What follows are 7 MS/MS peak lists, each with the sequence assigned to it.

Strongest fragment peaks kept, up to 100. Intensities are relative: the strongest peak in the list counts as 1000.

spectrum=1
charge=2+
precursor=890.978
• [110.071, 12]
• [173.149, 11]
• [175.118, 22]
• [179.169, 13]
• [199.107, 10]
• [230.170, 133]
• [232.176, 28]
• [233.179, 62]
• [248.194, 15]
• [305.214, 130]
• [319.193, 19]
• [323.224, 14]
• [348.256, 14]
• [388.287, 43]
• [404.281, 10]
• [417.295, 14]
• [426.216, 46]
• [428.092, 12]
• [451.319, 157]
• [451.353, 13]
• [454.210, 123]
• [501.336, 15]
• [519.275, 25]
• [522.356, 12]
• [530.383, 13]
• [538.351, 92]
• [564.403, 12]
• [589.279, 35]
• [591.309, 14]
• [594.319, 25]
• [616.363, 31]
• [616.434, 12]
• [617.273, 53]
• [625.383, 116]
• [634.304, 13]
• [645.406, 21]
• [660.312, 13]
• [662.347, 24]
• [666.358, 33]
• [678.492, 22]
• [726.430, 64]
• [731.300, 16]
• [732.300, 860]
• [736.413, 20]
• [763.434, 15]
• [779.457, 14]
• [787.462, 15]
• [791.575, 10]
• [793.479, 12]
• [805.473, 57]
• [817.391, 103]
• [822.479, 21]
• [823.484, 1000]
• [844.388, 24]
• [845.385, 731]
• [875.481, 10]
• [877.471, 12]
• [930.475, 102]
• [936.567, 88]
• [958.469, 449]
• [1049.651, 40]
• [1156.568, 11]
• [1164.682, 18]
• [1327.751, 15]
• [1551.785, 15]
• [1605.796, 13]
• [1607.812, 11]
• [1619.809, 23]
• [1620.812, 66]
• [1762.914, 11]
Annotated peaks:
  451.319 y(1)
  538.351 y(2)
  625.383 y(3)
  726.430 y(4)
  823.484 y(5)
  936.567 y(6)
  1049.651 y(7)
  1164.682 y(8)
  1327.751 y(9)
  454.210 b(1)
  617.273 b(2)
  732.300 b(3)
  845.385 b(4)
  958.469 b(5)
  1156.568 b(7)
  805.473 y(5)-H2O
  426.216 a(1)
  589.279 a(2)
  817.391 a(4)
  930.475 a(5)
  199.107 PT internal
  305.214 tag ion
Possible identities: {"[+304.2071]-C[+45.9877]YDLIPTSSK[+304.2071]": 0.90}

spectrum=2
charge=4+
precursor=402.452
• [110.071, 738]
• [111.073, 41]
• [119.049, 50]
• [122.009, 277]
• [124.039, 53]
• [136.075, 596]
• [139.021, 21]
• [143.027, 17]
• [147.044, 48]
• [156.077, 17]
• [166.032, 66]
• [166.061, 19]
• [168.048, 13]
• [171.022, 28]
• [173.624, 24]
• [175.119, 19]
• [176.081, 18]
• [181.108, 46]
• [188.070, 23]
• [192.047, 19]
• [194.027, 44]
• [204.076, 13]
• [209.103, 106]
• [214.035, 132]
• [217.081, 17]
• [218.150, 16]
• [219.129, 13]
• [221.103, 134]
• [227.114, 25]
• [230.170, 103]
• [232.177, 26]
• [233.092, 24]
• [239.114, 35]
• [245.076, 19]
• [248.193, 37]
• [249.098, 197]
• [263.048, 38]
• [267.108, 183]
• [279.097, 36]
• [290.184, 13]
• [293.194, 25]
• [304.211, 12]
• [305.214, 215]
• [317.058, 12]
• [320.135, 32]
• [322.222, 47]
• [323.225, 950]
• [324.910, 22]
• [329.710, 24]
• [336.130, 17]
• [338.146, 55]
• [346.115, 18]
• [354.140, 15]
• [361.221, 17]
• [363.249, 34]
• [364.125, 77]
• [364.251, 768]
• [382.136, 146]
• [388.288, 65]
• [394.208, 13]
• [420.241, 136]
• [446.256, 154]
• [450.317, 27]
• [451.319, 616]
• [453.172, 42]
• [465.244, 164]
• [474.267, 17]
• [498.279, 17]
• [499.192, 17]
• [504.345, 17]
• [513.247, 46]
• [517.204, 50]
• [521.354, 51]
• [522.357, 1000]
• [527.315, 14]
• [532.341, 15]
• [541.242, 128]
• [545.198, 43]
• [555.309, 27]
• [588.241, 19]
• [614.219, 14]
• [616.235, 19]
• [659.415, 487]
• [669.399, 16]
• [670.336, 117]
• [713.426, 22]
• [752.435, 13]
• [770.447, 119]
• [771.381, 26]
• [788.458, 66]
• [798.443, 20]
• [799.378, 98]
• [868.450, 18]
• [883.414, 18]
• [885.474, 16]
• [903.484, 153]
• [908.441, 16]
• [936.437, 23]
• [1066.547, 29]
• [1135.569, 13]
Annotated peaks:
  451.319 y(1)
  522.357 y(2)
  659.415 y(3)
  788.458 y(4)
  903.484 y(5)
  1066.547 y(6)
  541.242 b(2)
  504.345 y(2)-H2O
  770.447 y(4)-H2O
  885.474 y(5)-H2O
  1135.569 y(7)-H2O
  513.247 a(2)
  181.108 HA-CO internal
  209.103 HA internal
  217.081 DE-CO internal
  239.114 EH-CO internal
  245.076 DE internal
  249.098 EH-H2O internal
  267.108 EH internal
  279.097 YD internal
  320.135 EHA-H2O internal
  338.146 EHA internal
  364.125 DEH-H2O internal
  382.136 DEH internal
  453.172 DEHA internal
  545.198 YDEH internal
  110.071 imm H
  136.075 imm Y
  305.214 tag ion
  111.073 imm H isotope
Possible identities: {"[+304.2071]-C[+45.9877]SYDEHAK[+304.2071]": 0.90}
Species: Mus musculus

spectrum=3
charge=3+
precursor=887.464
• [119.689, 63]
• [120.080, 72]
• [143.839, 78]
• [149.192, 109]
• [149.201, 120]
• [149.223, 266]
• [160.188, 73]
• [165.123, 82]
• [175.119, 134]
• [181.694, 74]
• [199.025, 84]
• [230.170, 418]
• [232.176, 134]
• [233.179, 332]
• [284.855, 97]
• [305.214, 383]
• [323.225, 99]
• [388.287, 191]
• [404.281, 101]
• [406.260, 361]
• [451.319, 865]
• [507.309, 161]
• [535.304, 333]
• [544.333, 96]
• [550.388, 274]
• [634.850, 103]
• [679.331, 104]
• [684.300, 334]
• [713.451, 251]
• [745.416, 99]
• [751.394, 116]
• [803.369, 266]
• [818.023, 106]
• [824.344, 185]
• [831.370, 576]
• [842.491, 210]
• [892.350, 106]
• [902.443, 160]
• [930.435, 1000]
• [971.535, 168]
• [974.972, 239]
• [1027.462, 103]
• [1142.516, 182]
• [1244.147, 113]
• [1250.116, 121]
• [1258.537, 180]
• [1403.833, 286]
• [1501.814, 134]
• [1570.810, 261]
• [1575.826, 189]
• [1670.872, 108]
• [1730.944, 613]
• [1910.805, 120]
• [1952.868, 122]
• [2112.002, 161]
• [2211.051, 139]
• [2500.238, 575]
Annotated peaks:
  451.319 y(1)
  550.388 y(2)
  713.451 y(3)
  842.491 y(4)
  971.535 y(5)
  1403.833 y(6)
  1730.944 y(9)
  406.260 b(1)
  535.304 b(2)
  684.300 b(3)
  831.370 b(4)
  930.435 b(5)
  1142.516 b(7)
  507.309 a(2)
  803.369 a(4)
  902.443 a(5)
  120.080 imm F
  305.214 tag ion
Possible identities: {"[+304.2071]-TEC[+45.9877]FVPDDK[+304.2071]EEYVK[+304.2071]": 0.90}
Species: Mus musculus

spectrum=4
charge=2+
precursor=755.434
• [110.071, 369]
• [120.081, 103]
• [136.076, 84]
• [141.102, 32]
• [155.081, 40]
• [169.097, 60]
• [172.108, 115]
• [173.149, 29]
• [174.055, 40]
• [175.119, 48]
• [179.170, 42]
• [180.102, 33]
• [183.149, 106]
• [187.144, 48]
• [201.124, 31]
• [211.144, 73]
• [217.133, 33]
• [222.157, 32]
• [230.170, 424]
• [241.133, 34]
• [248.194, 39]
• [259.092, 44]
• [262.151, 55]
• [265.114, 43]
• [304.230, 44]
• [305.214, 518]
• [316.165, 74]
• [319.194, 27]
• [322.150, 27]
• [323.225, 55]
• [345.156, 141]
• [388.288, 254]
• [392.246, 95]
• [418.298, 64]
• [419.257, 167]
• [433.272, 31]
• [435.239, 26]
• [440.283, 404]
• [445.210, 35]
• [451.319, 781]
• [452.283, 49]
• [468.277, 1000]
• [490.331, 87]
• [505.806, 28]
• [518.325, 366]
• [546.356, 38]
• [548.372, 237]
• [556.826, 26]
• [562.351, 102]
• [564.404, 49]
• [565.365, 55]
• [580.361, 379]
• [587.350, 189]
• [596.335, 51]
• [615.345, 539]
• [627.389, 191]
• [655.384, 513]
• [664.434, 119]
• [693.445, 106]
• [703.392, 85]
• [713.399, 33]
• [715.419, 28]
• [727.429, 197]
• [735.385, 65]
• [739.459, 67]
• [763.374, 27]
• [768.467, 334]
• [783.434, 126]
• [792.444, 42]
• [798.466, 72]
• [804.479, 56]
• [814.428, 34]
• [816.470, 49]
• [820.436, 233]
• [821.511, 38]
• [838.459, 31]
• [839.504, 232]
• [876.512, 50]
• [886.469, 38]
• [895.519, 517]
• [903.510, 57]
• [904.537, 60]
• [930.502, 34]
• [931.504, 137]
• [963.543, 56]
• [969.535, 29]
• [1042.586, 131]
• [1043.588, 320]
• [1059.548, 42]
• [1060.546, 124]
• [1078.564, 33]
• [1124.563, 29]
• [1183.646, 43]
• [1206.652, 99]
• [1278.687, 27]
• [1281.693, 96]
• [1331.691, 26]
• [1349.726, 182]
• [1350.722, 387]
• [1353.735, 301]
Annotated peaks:
  451.319 y(1)
  580.361 y(2)
  727.429 y(3)
  798.466 y(4)
  895.519 y(5)
  1042.586 y(6)
  468.277 b(1)
  615.345 b(2)
  783.434 b(4)
  930.502 b(5)
  1059.548 b(6)
  562.351 y(2)-H2O
  440.283 a(1)
  587.350 a(2)
  316.165 FPA internal
  445.210 PAFE internal
  120.081 imm F
  136.076 imm Y
  305.214 tag ion
Possible identities: {"(tmtpro)-YFPAFEK(tmtpro)": 0.99}
Cleavages seen: 6 of 6; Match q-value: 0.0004; Species: Mus musculus; Order not shown by the fragments: none

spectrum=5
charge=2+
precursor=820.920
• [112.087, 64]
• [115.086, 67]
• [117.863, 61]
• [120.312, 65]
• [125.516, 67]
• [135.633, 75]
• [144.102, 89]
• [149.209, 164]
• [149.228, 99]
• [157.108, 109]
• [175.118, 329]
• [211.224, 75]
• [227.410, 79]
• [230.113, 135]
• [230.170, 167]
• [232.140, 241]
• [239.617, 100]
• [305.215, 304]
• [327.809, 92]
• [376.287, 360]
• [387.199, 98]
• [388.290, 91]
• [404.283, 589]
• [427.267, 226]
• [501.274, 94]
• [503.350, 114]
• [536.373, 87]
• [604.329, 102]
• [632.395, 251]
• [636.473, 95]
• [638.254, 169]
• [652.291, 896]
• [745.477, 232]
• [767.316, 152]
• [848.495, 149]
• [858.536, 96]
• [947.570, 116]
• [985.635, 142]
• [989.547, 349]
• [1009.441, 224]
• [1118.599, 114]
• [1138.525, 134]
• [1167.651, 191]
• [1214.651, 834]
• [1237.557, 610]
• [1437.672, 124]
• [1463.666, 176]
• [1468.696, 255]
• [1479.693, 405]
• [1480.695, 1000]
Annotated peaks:
  175.118 y(1)
  652.291 y(5)
  767.316 y(6)
  1009.441 y(8)
  1237.557 y(10)
  404.283 b(1)
  503.350 b(2)
  632.395 b(3)
  745.477 b(4)
  989.547 b(6)
  157.108 y(1)-H2O
  387.199 y(3)-NH3
  376.287 a(1)
  112.087 imm R-NH3
  305.215 tag ion
Possible identities: {"[+304.2071]-VVELEDC[+45.9877]VTQR": 0.90}
Species: Mus musculus

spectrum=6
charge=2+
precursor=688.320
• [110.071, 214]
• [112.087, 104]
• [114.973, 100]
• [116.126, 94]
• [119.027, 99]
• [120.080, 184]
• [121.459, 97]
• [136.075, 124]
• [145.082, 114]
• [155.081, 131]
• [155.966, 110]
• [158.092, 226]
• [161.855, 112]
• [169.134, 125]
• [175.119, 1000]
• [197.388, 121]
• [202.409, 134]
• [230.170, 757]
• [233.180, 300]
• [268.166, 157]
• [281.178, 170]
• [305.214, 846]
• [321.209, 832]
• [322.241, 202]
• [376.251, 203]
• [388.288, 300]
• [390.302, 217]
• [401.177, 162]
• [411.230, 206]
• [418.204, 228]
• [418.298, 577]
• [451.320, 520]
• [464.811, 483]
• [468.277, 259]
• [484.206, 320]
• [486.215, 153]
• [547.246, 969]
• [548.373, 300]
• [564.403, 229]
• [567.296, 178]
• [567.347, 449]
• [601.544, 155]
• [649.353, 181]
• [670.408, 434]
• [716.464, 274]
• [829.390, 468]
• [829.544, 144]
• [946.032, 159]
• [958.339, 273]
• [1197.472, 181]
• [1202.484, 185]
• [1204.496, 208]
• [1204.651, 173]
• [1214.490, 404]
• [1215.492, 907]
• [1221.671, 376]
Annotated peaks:
  175.119 y(1)
  418.204 y(3)
  547.246 y(4)
  958.339 y(7)
  418.298 b(1)
  567.296 b(2)
  829.390 b(4)
  158.092 y(1)-NH3
  401.177 y(3)-NH3
  390.302 a(1)
  112.087 imm R-NH3
  120.080 imm F
  305.214 tag ion
Possible identities: {"[+304.2071]-IC[+45.9877]FDENER": 0.90}
Species: Mus musculus

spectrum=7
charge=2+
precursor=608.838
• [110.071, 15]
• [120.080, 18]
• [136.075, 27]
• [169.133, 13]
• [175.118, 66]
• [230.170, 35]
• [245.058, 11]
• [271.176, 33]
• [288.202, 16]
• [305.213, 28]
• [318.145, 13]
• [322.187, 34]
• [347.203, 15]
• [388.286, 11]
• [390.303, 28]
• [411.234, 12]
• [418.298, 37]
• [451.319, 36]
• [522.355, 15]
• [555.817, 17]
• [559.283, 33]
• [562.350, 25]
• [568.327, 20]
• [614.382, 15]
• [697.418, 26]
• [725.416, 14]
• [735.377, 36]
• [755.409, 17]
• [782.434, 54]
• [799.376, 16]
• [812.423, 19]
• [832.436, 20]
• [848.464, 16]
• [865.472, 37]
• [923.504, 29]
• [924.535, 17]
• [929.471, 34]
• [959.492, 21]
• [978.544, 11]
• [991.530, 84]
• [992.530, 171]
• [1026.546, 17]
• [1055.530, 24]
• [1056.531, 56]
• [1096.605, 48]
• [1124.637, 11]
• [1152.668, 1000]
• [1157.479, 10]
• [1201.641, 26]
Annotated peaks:
  175.118 y(1)
  288.202 y(2)
  799.376 y(7)
  418.298 b(1)
  562.350 b(3)
  725.416 b(4)
  782.434 b(5)
  929.471 b(6)
  271.176 y(2)-NH3
  735.377 y(7)-CH4SO
  865.472 b(6)-CH4SO
  390.303 a(1)
  697.418 a(4)
  136.075 imm Y
  305.213 tag ion
Possible identities: {"(tmtpro)-LGSYGM(ox)IR": 0.90}
Cleavages seen: 6 of 7; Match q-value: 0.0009; Order not shown by the fragments: G2-S3

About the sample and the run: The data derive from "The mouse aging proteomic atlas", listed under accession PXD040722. Sample source (organism): Mus musculus. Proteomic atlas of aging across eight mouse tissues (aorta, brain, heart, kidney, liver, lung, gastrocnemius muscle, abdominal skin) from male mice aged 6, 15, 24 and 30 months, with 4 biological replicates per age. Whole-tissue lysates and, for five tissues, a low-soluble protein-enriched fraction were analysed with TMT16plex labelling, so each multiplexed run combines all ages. For digestion, trypsin was used. For these measurements the instrument was Orbitrap Fusion Lumos.